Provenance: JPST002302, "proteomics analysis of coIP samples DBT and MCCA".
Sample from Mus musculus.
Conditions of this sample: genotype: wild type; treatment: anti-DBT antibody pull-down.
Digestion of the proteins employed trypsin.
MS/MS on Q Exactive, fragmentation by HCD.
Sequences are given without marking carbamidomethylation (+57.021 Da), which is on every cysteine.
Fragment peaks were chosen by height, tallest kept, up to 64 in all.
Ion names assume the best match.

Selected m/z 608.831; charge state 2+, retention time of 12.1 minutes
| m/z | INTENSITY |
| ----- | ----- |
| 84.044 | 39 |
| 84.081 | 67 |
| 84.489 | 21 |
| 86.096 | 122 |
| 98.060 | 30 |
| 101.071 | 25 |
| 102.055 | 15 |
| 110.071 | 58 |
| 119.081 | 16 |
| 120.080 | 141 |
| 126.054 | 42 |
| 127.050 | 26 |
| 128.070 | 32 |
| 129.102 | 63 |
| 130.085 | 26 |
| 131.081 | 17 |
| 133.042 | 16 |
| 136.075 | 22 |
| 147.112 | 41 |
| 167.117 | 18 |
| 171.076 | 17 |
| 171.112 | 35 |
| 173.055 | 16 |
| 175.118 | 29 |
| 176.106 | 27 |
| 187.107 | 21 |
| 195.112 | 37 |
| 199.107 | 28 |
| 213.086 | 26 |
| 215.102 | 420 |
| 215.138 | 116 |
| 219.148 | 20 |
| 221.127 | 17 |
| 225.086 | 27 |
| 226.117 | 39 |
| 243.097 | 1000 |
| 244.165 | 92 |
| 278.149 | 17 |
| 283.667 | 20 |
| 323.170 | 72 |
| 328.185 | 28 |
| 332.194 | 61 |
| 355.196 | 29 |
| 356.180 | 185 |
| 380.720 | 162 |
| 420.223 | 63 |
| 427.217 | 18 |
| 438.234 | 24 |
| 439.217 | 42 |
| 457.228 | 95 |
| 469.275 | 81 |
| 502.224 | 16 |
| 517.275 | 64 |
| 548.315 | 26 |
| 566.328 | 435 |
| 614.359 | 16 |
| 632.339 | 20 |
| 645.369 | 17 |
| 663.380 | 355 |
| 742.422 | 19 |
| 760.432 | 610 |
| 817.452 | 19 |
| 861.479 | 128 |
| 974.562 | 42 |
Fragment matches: 84.044 -> imm(E-H2O) | 84.081 -> imm(K-NH3) | 86.096 -> imm(L/I) | 101.071 -> imm(Q) | 102.055 -> imm(E) | 129.102 -> y1-H2O | 130.085 -> y1-NH3 | 147.112 -> y1 | 167.117 -> internal PP-CO | 171.112 -> internal TP-CO | 195.112 -> internal PP | 199.107 -> internal TP | 215.102 -> a2 | 215.138 -> internal IT | 225.086 -> b2-H2O | 226.117 -> internal PQ | 243.097 -> b2 | 244.165 -> y2 | 283.667 -> y5(2+) | 323.170 -> internal PPQ | 328.185 -> a3 | 332.194 -> y6(2+) | 355.196 -> y3-NH3 | 356.180 -> b3 | 380.720 -> y7(2+) | 420.223 -> internal PPPQ | 439.217 -> b4-H2O | 457.228 -> b4 | 469.275 -> y4 | 517.275 -> internal PPPPQ | 566.328 -> y5 | 663.380 -> y6 | 760.432 -> y7 | 861.479 -> y8 | 974.562 -> y9
Sequence: [+26.0157]-SEITPPPPQPK (very likely)
Cleavages seen: 8 of 10; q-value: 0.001; Source protein: Lipoamide acyltransferase component of branched-chain alpha-keto acid dehydrogenase complex, mitochondrial (Dbt, P53395); Position in protein: 223-233; Organism: Mus musculus; Stretches of unproven order: S1-E2, P8-Q9